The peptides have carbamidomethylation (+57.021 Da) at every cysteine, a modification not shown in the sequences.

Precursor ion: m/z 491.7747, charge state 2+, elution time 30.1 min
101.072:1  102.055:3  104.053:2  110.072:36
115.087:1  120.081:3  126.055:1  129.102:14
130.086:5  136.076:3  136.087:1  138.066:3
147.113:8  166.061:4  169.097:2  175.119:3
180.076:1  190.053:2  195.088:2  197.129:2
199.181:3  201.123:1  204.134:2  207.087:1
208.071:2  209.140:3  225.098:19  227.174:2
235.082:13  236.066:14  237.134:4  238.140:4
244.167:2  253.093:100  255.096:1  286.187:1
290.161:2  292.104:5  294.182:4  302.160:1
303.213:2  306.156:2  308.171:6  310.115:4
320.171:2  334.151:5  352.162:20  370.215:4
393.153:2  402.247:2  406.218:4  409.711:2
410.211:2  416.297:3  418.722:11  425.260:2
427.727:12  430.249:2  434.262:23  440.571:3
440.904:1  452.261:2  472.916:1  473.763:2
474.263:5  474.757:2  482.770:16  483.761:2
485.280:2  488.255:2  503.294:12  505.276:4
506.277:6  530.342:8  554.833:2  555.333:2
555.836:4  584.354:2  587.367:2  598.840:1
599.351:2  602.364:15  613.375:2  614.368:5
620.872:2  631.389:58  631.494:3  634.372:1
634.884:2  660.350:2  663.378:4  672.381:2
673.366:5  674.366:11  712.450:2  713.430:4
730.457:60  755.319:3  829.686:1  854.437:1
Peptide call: DHVTNLRK
Probability: 99%
Molecular formula: C41H71N15O13; Calculated mass: 981.5356 Da; Mass error: -0.7 ppm; Matched intensity: 65%; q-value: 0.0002; Protein match: Ferritin heavy chain (FTH1, P02794); Residues: 151-158; Organism: Homo sapiens; Measured neutral mass: 981.535 Da; Peptide ends: one end was not made by the enzyme
Matched peaks: 110.07 imm H | 129.10 y1-H2O+ | 130.09 y1-NH3+ | 147.11 y1+ | 201.12 internal VT | 209.14 internal HV-CO | 225.10 a2+ | 235.08 b2-H2O+ | 237.13 internal HV | 253.09 b2+ | 286.19 y2-NH3+ | 303.21 y2+ | 334.15 b3-H2O+ | 352.16 b3+ | 410.21 b7-NH3++ | 416.30 y3+ | 418.72 b7++ | 425.26 y7-H2O++ | 434.26 y7++ | 482.77 precursor-H2O++ | 485.28 internal TNLR | 530.34 y4+ | 613.38 y5-H2O+ | 614.37 y5-NH3+ | 631.39 y5+ | 712.45 y6-H2O+ | 713.43 y6-NH3+ | 730.46 y6+

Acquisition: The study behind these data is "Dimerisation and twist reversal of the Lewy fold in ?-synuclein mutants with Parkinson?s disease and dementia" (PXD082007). Sample species: Homo sapiens. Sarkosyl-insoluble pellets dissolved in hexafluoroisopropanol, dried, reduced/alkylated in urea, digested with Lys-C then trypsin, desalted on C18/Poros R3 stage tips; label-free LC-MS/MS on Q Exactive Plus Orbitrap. Experimental condition: material: brain; extract: sarkosyl-insoluble fraction; method: label-free LC-MS/MS, Q Exactive Plus. Proteolysis: trypsin. Spectra were acquired by HCD fragmentation.